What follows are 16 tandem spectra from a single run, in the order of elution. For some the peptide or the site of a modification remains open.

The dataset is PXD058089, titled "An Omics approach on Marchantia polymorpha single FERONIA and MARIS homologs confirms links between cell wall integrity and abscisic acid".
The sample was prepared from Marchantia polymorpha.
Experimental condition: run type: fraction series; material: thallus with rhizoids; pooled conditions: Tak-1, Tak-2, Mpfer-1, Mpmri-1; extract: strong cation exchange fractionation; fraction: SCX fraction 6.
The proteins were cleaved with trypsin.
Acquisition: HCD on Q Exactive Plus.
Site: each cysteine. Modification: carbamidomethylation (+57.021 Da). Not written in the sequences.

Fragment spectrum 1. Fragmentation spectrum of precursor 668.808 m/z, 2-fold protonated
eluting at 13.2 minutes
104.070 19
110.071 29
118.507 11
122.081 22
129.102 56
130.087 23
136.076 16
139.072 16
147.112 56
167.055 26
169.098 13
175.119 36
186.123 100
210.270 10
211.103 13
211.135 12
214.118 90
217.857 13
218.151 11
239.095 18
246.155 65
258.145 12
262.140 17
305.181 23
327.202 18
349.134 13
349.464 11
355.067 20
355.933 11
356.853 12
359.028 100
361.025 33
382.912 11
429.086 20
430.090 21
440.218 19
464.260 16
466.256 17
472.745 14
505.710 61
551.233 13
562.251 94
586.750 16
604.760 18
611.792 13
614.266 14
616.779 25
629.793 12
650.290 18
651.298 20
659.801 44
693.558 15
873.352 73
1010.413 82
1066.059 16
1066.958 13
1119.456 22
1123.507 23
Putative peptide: NVIHGSDSAESAK, carrying a sodium ion in place of a proton (+21.982 Da) at an undetermined site (90%)
Measured neutral mass: 1335.601 Da
Fragment assignments: 186.123 is a2, 562.251 is y11²⁺, 214.118 is b2, 1010.413 is y10, 873.352 is y9, 505.710 is y10²⁺, 147.112 is y1, 129.102 is y1-H2O, 659.801 is precursor-H2O²⁺, 110.071 is imm. H, 1123.507 is y11, 130.087 is y1-NH3, 305.181 is y3, 1119.456 is b11, 327.202 is b3, 586.750 is b12-H2O²⁺, 464.260 is b4, 611.792 is y12²⁺, 551.233 is b11-H2O²⁺, 218.151 is y2

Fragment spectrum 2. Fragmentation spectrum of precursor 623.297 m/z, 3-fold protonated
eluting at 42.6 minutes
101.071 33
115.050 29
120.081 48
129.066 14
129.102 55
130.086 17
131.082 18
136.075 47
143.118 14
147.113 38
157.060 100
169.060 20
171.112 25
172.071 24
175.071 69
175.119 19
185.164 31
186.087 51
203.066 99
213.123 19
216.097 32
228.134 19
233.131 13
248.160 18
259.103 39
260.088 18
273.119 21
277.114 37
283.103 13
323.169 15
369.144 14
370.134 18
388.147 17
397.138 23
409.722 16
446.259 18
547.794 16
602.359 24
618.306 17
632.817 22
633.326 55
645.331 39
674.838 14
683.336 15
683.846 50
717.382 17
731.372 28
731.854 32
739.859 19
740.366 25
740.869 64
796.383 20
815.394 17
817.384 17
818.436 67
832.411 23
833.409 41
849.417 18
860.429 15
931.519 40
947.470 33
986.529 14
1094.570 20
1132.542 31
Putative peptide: no peptide assigned
Measured neutral mass: 1866.869 Da

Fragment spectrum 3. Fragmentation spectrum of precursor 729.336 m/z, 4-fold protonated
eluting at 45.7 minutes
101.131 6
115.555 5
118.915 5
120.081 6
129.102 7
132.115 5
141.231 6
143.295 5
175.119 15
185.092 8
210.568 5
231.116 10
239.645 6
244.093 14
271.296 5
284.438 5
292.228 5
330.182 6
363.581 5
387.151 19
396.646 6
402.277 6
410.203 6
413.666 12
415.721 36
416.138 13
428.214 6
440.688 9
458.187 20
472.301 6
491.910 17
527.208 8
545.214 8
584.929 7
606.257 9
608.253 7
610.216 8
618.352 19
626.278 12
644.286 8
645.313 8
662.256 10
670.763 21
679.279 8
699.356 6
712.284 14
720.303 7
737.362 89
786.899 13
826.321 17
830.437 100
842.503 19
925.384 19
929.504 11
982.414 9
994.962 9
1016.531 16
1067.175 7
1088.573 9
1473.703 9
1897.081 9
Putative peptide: NM(ox)HQNANVGDNEVPSSDASVPDTDVKR at M+2 (90%); or NMH(ox)QNANVGDNEVPSSDASVPDTDVKR at M+2 (5%)
The fragments leave the site open.
Calculated monoisotopic mass: 2911.3002 Da; Protein: RCC1-like domain-containing protein (MARPO_0023s0125, A0A2R6XCI8); Organism: Marchantia polymorpha; Measured neutral mass: 2913.315 Da (M+2 peak)
Fragment assignments for the leading candidate: 830.437 is y7, 737.362 is y14²⁺, 415.721 is y7²⁺, 670.763 is b12²⁺, 458.187 is int(DNEV), 387.151 is int(PSSD), 925.384 is b8, 618.352 is y5, 826.321 is b7, 491.910 is y14³⁺, 1016.531 is y9, 175.119 is y1, 244.093 is int(NE), 712.284 is b6, 786.899 is y15²⁺, 416.138 is int(GDNE), 413.666 is b7²⁺, 929.504 is y8, 662.256 is b12-NH3²⁺, 982.414 is b9, 1473.703 is y14, 606.257 is b11²⁺, 645.313 is y12²⁺, 185.092 is int(PS), 527.208 is b4, 720.303 is b13²⁺, 402.277 is y3

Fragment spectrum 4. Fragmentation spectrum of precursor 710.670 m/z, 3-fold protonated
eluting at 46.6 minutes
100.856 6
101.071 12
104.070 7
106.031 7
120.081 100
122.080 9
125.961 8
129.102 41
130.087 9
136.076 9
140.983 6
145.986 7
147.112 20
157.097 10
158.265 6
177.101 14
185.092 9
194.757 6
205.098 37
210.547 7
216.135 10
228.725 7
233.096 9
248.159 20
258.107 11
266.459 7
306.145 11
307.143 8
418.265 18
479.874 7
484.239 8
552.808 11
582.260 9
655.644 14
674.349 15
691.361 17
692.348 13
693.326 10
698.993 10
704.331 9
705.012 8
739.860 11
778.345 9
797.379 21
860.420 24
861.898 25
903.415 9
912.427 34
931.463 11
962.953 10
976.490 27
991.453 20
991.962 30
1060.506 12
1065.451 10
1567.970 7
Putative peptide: FGTTEDEGTSKGEVSADGITK at M+1 (99%)
Calculated monoisotopic mass: 2127.9808 Da; Measured neutral mass: 2128.988 Da (M+1 peak)
Fragment assignments: 120.081 is imm. F, 129.102 is y1-H2O, 205.098 is b2, 912.427 is y18²⁺, 991.962 is b20²⁺, 976.490 is y10, 861.898 is y17²⁺, 797.379 is y16²⁺, 248.159 is y2, 147.112 is y1, 991.453 is y20²⁺, 418.265 is y4, 691.361 is y7, 177.101 is a2, 552.808 is y11²⁺, 739.860 is y15²⁺, 306.145 is b3, 216.135 is int(SK), 962.953 is y19²⁺, 704.331 is precursor-H2O³⁺, 130.087 is y1-NH3, 903.415 is y18-H2O²⁺

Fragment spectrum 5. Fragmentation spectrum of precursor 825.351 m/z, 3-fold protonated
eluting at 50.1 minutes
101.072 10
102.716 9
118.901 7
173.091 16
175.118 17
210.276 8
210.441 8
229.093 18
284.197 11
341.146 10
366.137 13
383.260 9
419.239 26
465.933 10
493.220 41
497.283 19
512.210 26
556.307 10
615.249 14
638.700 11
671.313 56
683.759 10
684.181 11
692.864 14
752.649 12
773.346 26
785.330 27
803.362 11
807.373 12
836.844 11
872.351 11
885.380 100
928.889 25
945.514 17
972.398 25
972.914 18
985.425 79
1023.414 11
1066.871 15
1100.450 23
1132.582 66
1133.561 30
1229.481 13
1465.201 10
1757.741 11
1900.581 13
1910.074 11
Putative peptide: EANNTSSPGEGTVEDPDGCHPFR at M+1 (99%)
Calculated monoisotopic mass: 2472.0248 Da; Protein: Uncharacterized protein (AXG93_3256s1350, A0A176VIW0); Organism: Marchantia polymorpha; Measured neutral mass: 2473.031 Da (M+1 peak)
Fragment assignments: 885.380 is y16²⁺, 985.425 is y8, 493.220 is y8²⁺, 419.239 is y3, 773.346 is y6, 512.210 is b5-H2O, 972.398 is y18²⁺, 928.889 is y17²⁺, 1100.450 is y9, 229.093 is int(NN), 175.118 is y1, 173.091 is a2, 615.249 is y10²⁺, 1229.481 is y10, 836.844 is y15²⁺, 1757.741 is b18, 556.307 is y4, 341.146 is int(PGEG)

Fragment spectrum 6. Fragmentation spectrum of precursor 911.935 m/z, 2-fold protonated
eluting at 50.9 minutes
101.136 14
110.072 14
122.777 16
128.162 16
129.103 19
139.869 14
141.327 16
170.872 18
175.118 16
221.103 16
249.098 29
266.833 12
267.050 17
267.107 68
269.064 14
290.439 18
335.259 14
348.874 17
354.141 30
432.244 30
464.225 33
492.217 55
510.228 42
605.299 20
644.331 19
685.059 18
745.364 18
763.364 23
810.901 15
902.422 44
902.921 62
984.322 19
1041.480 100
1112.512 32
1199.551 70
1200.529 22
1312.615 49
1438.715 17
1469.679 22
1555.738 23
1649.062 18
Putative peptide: EHSGVLSAPENGPDGLDK at M+1 (90%)
Calculated monoisotopic mass: 1820.8541 Da; Protein: Uncharacterized protein (AXG93_4010s1000, A0A176VIM7); Organism: Marchantia polymorpha; Measured neutral mass: 1821.855 Da (M+1 peak)
Fragment assignments: 1041.480 is y10, 1199.551 is y12, 267.107 is b2, 902.921 is precursor-NH3²⁺, 492.217 is b5-H2O, 1312.615 is y13, 902.422 is precursor-H2O²⁺, 510.228 is b5, 1112.512 is y11, 354.141 is b3, 432.244 is y4, 249.098 is b2-H2O, 763.364 is b8-H2O, 1555.738 is y16, 605.299 is b6-H2O, 129.103 is y1-H2O, 644.331 is y6, 110.072 is imm. H

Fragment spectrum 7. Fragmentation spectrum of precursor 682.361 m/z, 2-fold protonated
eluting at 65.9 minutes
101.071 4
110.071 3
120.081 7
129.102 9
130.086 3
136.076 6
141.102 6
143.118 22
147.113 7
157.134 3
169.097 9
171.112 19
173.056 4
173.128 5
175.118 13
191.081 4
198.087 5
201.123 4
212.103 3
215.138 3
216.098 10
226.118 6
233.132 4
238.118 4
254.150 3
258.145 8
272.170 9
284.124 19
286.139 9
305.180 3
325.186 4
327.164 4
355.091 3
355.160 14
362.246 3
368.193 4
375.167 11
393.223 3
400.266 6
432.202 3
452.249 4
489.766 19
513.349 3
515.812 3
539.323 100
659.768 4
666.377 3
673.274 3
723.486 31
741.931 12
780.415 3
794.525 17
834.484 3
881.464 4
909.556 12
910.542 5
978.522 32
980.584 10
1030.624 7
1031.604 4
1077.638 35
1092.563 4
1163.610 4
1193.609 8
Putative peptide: AVTNPTNTLFGTK (99%)
Calculated monoisotopic mass: 1362.7143 Da; Protein: Uncharacterized protein (AXG93_1962s1700, A0A176WF98); Organism: Marchantia polymorpha; Measured neutral mass: 1362.707 Da
Fragment assignments: 978.522 is y9, 143.118 is a2, 171.112 is b2, 489.766 is y9²⁺, 129.102 is y1-H2O, 1193.609 is y11, 147.113 is y1, 120.081 is imm. F, 1092.563 is y10, 881.464 is y8, 325.186 is y6-NH3²⁺, 452.249 is y4, 368.193 is b4-H2O, 254.150 is b3-H2O, 130.086 is y1-NH3, 780.415 is y7, 666.377 is y6, 305.180 is y3

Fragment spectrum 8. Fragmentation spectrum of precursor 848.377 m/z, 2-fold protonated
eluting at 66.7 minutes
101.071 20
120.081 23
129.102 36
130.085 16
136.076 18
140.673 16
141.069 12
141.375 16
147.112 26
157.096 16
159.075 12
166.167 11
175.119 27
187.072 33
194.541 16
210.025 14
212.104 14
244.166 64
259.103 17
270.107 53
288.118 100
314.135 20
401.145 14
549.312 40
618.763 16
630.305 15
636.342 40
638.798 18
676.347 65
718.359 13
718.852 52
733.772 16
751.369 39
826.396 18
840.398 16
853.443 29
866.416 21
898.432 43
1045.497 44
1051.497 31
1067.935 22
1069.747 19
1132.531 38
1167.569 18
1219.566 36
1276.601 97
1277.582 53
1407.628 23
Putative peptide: DATMGSSFFDSPAHPK at M+1 (99%)
Calculated monoisotopic mass: 1693.7406 Da; Measured neutral mass: 1694.739 Da (M+1 peak)
Fragment assignments: 288.118 is b3, 1276.601 is y12, 244.166 is y2, 270.107 is b3-H2O, 1045.497 is y9, 898.432 is y8, 549.312 is y5, 636.342 is y6, 751.369 is y7, 1132.531 is y10, 1219.566 is y11, 129.102 is y1-H2O, 187.072 is b2, 147.112 is y1, 1407.628 is y13, 120.081 is imm. F, 638.798 is y12²⁺, 130.085 is y1-NH3, 401.145 is b4-H2O, 159.075 is a2

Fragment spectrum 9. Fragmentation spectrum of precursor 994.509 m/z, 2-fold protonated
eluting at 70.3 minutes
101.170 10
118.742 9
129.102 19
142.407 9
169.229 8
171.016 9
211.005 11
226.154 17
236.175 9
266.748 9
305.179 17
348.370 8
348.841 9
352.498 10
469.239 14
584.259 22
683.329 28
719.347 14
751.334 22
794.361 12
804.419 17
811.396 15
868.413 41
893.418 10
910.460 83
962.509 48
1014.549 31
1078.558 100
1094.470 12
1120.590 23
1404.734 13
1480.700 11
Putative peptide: PKQDDVQVPLPM(ox)YGVTGK (85%); or another sequence or form (15%)
Calculated monoisotopic mass: 1987.0085 Da; Measured neutral mass: 1987.003 Da
Fragment assignments: 1078.558 is y10, 910.460 is b8, 962.509 is precursor-CH4SO²⁺, 868.413 is y8, 1014.549 is y10-CH4SO, 683.329 is b6, 1120.590 is b10, 584.259 is b5, 129.102 is y1-H2O, 804.419 is y8-CH4SO, 226.154 is b2, 305.179 is y3, 811.396 is b7, 469.239 is b4, 1404.734 is y13, 794.361 is b7-NH3, 893.418 is b8-NH3

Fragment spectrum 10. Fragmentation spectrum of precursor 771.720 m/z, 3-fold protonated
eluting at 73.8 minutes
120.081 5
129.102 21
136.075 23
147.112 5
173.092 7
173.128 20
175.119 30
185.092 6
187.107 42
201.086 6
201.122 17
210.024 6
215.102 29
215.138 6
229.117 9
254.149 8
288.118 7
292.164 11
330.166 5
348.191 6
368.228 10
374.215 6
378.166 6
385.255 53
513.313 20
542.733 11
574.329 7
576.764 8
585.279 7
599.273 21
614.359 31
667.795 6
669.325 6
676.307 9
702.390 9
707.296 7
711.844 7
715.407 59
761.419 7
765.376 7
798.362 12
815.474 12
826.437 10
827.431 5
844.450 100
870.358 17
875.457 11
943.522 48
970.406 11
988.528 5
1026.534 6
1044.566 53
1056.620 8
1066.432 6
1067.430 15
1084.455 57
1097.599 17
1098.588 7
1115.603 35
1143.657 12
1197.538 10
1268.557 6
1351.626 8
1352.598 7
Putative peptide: DVYKYEGDNIATVETTQPIR at M+1 (99%)
Calculated monoisotopic mass: 2311.1332 Da; Measured neutral mass: 2312.138 Da (M+1 peak)
Fragment assignments: 844.450 is y7, 715.407 is y6, 1084.455 is b9, 1044.566 is y9, 385.255 is y3, 943.522 is y8, 187.107 is a2, 1115.603 is y10, 614.359 is y5, 175.119 is y1, 215.102 is b2, 136.075 is imm. Y, 599.273 is b10²⁺, 513.313 is y4, 173.128 is int(TV-CO), 1097.599 is y10-H2O, 201.122 is int(TV), 1067.430 is b9-NH3, 798.362 is b6, 292.164 is int(YK), 970.406 is b8, 542.733 is b9²⁺, 826.437 is y7-H2O, 1197.538 is b10, 368.228 is y3-NH3, 229.117 is int(VE), 676.307 is b12-H2O²⁺, 765.376 is precursor-H2O³⁺, 1352.598 is b12-NH3, 173.092 is int(AT), 669.325 is b5, 378.166 is b3, 330.166 is int(TVE), 827.431 is y7-NH3

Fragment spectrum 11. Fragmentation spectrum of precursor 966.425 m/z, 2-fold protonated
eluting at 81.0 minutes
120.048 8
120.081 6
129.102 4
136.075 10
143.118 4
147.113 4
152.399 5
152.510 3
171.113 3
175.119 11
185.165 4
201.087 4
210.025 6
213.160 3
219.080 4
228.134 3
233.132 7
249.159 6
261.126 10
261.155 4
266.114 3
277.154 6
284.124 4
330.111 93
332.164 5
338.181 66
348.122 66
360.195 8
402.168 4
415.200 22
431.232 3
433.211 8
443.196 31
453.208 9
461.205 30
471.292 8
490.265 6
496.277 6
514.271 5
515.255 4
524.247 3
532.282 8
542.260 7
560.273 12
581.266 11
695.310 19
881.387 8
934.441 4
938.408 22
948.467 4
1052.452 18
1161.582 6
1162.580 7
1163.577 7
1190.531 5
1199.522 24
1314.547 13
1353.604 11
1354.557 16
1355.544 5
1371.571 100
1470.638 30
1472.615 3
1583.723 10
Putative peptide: EAM(ox)LVGDFNGWNGADYR at M+1 (99%)
Calculated monoisotopic mass: 1929.8316 Da; Measured neutral mass: 1930.835 Da (M+1 peak)
Fragment assignments: 1371.571 is y12, 330.111 is b3-H2O, 348.122 is b3, 338.181 is y2, 443.196 is b4-H2O, 461.205 is b4, 1470.638 is y13, 1199.522 is y10, 938.408 is y8, 695.310 is y6, 1052.452 is y9, 1314.547 is y11, 560.273 is b5, 581.266 is y5, 175.119 is y1, 1583.723 is y14, 136.075 is imm. Y, 261.126 is int(M(ox)L), 453.208 is y3, 433.211 is a4, 881.387 is y7, 360.195 is int(M(ox)LV), 532.282 is a5, 233.132 is int(M(ox)L-CO), 542.260 is b5-H2O, 496.277 is b5-CH4SO, 120.081 is imm. F, 332.164 is int(AM(ox)L), 219.080 is int(AM(ox)), 201.087 is b2, 284.124 is b3-CH4SO, 185.165 is int(LV-CO), 524.247 is y4, 213.160 is int(LV), 431.232 is int(AM(ox)LV)

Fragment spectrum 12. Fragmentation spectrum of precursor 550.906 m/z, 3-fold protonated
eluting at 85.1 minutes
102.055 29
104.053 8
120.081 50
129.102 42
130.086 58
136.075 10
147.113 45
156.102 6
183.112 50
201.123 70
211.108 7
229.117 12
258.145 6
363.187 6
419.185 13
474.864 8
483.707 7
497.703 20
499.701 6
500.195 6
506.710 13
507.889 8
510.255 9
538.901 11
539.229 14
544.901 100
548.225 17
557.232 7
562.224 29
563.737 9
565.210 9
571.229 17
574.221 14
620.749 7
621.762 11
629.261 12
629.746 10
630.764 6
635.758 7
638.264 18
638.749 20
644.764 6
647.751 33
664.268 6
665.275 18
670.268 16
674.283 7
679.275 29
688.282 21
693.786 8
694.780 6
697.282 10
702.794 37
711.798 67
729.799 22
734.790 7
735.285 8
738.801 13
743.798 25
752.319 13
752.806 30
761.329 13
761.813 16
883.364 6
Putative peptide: EVFMQPLEEFSEK with a calcium ion in place of two protons (+37.947 Da) (unlocalised) (90%)
Measured neutral mass: 1649.696 Da
Fragment assignments: 544.901 is precursor-H2O³⁺, 201.123 is a2, 711.798 is y11²⁺, 130.086 is y1-NH3, 120.081 is imm. F, 147.113 is y1, 129.102 is y1-H2O, 702.794 is y11-H2O²⁺, 102.055 is a1, 638.264 is y10²⁺, 752.319 is y12-H2O²⁺, 761.329 is y12²⁺, 229.117 is b2, 629.261 is y10-H2O²⁺, 629.746 is y10-NH3²⁺, 563.737 is y9-H2O²⁺, 510.255 is y4, 104.053 is imm. M, 507.889 is y12³⁺, 211.108 is b2-H2O, 363.187 is y3, 258.145 is y2-H2O

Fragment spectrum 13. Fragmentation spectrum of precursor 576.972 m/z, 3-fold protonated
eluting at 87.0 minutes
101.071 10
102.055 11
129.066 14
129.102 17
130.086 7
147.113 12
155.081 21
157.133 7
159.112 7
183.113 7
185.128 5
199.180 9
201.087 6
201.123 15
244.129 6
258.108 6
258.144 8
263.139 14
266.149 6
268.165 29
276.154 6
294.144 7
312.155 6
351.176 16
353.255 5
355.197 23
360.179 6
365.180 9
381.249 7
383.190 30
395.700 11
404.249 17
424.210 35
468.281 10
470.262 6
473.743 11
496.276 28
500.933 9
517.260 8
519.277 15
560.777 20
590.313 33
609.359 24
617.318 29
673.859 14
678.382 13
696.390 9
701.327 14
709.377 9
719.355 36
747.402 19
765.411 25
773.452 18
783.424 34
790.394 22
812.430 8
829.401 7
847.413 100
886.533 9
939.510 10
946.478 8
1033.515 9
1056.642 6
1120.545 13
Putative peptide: DLT(-h2o)AILSSVGAEADKEK (50%); or D(-h2o)LTAILSSVGAEADKEK (40%)
The fragments leave the site open.
Protein: Uncharacterized protein (AXG93_1130s1180, A0A176VIV8); Organism: Marchantia polymorpha; Measured neutral mass: 1727.894 Da
Fragment assignments for the leading candidate: 847.413 is y8, 719.355 is y6, 424.210 is y8²⁺, 783.424 is b8, 590.313 is y5, 383.190 is b4, 617.318 is y12²⁺, 268.165 is int(LT(-h2o)A), 496.276 is b5, 765.411 is b8-H2O, 609.359 is b6, 355.197 is a4, 790.394 is y7, 155.081 is int(T(-h2o)A), 560.777 is y11²⁺, 404.249 is y3, 129.102 is y1-H2O, 351.176 is y6-H2O²⁺, 519.277 is y4, 201.123 is a2, 129.066 is int(GA), 673.859 is y13²⁺, 678.382 is b7-H2O, 1120.545 is y11, 147.113 is y1, 473.743 is y9²⁺, 395.700 is y7²⁺, 102.055 is imm. E, 101.071 is int(GA-CO), 939.510 is b10, 468.281 is a5, 365.180 is b4-H2O, 1033.515 is y10, 709.377 is y14²⁺, 696.390 is b7, 500.933 is y15³⁺, 946.478 is y9, 517.260 is y10²⁺, 258.144 is y2-H2O, 157.133 is int(AI-CO), 294.144 is b3-H2O, 381.249 is int(LT(-h2o)AI), 829.401 is y8-H2O, 130.086 is y1-NH3, 258.108 is int(GAE), 312.155 is b3, 201.087 is int(AE), 244.129 is int(DK), 360.179 is y6²⁺, 276.154 is y2, 185.128 is int(AI)

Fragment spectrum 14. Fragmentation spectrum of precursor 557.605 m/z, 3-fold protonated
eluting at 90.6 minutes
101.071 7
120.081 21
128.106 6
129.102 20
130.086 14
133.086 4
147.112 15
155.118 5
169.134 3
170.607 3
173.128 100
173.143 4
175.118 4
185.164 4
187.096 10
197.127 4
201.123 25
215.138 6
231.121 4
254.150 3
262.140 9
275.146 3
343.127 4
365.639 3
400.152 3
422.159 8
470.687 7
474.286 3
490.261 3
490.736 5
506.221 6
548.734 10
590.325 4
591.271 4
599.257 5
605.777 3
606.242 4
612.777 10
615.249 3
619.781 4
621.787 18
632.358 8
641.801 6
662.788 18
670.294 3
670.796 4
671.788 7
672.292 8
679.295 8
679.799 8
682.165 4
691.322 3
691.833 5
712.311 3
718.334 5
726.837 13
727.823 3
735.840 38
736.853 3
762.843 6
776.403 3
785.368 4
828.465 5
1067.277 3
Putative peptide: unidentified
Measured neutral mass: 1669.793 Da

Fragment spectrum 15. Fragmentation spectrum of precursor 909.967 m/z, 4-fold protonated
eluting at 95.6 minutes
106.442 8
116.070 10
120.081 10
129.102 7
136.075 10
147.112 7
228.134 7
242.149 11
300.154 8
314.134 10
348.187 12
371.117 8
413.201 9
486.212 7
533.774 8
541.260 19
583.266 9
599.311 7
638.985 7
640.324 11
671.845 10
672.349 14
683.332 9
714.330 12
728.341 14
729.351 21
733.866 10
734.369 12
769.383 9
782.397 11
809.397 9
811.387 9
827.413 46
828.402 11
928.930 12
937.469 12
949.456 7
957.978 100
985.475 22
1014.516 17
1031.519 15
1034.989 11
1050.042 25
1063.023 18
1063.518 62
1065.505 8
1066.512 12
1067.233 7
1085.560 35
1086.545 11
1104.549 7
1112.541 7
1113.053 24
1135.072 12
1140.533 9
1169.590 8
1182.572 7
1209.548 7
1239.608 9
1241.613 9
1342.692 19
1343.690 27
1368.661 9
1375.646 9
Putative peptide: IADEGLEVPTDVQVAAIPTILDGHDAAIQSFTGSGK at M+1 (90%)
Calculated monoisotopic mass: 3634.8366 Da; Protein: RNA helicase (AXG93_4343s1000, A0A176VW14); Organism: Marchantia polymorpha; Measured neutral mass: 3635.839 Da (M+1 peak)
Fragment assignments: 957.978 is y19²⁺, 827.413 is b8, 1085.560 is y22²⁺, 1050.042 is y21²⁺, 729.351 is b7+i, 541.260 is int(PTDVQ), 1014.516 is y20²⁺, 728.341 is b7, 1135.072 is y23²⁺, 348.187 is y4, 640.324 is int(PTDVQV), 242.149 is int(VAA), 314.134 is int(PTD), 120.081 is imm. F, 809.397 is b8-H2O, 413.201 is int(VPTD), 811.387 is y8, 1375.646 is y14, 1140.533 is b11, 1239.608 is b12, 683.332 is y7, 533.774 is y11²⁺, 300.154 is b3, 599.311 is b6, 949.456 is y19-NH3²⁺, 147.112 is y1, 486.212 is b5, 1112.541 is a11, 638.985 is y19³⁺, 129.102 is y1-H2O

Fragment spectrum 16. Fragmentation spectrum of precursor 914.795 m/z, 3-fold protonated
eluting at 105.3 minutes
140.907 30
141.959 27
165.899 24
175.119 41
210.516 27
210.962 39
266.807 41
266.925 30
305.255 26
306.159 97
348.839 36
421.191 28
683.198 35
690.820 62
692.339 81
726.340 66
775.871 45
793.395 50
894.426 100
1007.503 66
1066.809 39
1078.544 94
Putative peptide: ETGYDIAVASEIMAVLALTTSLADMR at M+1 (90%)
Calculated monoisotopic mass: 2740.3663 Da; Protein: formate--tetrahydrofolate ligase (Mp_7g15390, A0AAF6BZV5); Organism: Marchantia polymorpha; Measured neutral mass: 2741.363 Da (M+1 peak)
Fragment assignments: 894.426 is y8, 306.159 is y2, 1078.544 is y10, 692.339 is y6, 1007.503 is y9, 793.395 is y7, 175.119 is y1, 421.191 is y3